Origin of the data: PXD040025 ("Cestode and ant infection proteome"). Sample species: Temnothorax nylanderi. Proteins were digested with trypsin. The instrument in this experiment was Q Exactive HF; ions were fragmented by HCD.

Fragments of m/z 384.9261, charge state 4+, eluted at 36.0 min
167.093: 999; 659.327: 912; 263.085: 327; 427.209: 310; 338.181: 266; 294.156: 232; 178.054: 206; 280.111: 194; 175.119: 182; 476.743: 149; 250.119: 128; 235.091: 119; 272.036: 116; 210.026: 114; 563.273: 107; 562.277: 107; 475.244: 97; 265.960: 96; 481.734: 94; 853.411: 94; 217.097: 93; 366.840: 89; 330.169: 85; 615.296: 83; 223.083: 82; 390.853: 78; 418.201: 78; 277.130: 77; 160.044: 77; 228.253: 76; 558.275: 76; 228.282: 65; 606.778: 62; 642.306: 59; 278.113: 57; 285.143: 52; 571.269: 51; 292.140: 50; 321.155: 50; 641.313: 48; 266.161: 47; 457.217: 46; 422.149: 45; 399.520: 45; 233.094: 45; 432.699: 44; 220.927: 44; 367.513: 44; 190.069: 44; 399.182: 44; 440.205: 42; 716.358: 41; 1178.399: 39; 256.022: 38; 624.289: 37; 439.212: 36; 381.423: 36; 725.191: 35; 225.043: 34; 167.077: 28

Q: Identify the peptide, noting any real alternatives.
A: C[Carbamidomethyl]FNYVH[Carbamidomethyl]PSHYR [fairly confident]

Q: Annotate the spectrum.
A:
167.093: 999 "?"; 659.327: 912 "y5"; 263.085: 327 "?"; 427.209: 310 "y6(2+)"; 338.181: 266 "y2"; 294.156: 232 "internal-VH[Carbamidomethyl]"; 178.054: 206 "?"; 280.111: 194 "a2"; 175.119: 182 "y1"; 476.743: 149 "y7(2+)"; 250.119: 128 "internal-NY-28"; 235.091: 119 "?"; 272.036: 116 "?"; 210.026: 114 "?"; 563.273: 107 "?"; 562.277: 107 "y4"; 475.244: 97 "y3"; 265.960: 96 "?"; 481.734: 94 "?"; 853.411: 94 "y6"; 217.097: 93 "?"; 366.840: 89 "?"; 330.169: 85 "y5(2+)"; 615.296: 83 "y9(2+)"; 223.083: 82 "?"; 390.853: 78 "?"; 418.201: 78 "y6-18(2+)"; 277.130: 77 "?"; 160.044: 77 "?"; 228.253: 76 "?"; 558.275: 76 "y8(2+)"; 228.282: 65 "?"; 606.778: 62 "y9-17(2+)"; 642.306: 59 "y5-17"; 278.113: 57 "internal-NY"; 285.143: 52 "y6(3+)"; 571.269: 51 "?"; 292.140: 50 "internal-H[Carbamidomethyl]P"; 321.155: 50 "y2-17"; 641.313: 48 "y5-18"; 266.161: 47 "internal-VH[Carbamidomethyl]-28"; 457.217: 46 "?"; 422.149: 45 "b3"; 399.520: 45 "?"; 233.094: 45 "?"; 432.699: 44 "?"; 220.927: 44 "?"; 367.513: 44 "?"; 190.069: 44 "?"; 399.182: 44 "?"; 440.205: 42 "?"; 716.358: 41 "?"; 1178.399: 39 "?"; 256.022: 38 "?"; 624.289: 37 "?"; 439.212: 36 "?"; 381.423: 36 "?"; 725.191: 35 "?"; 225.043: 34 "?"; 167.077: 28 "?"

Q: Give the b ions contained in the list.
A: b3.